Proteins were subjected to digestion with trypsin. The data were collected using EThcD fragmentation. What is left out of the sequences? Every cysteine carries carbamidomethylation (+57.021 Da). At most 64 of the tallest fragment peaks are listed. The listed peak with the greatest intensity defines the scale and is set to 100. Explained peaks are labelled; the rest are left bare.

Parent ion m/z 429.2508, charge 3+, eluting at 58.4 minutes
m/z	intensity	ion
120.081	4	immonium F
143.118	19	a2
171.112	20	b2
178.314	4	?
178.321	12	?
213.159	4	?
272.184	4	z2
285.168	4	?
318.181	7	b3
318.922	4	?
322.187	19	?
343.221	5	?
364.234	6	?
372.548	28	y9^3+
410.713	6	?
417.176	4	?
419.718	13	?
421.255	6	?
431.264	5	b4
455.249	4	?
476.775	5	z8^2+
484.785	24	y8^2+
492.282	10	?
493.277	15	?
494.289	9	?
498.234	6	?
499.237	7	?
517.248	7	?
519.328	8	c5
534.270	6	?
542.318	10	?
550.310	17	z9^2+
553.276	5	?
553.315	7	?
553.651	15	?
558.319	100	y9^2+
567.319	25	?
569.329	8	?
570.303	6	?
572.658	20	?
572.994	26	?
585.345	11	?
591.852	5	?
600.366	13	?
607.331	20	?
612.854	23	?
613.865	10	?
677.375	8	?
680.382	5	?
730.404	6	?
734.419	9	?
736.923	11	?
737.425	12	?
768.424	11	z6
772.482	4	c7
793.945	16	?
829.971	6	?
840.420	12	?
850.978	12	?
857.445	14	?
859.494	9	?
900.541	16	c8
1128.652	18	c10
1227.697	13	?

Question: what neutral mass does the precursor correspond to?
1284.731 Da, where the mass equals 3 times (m/z − 1.00728).

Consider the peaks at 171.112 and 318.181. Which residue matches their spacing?
gap=147.069; residue=phenylalanine (F); residue mass=147.068

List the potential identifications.
  GIFLARPQDIR - 99%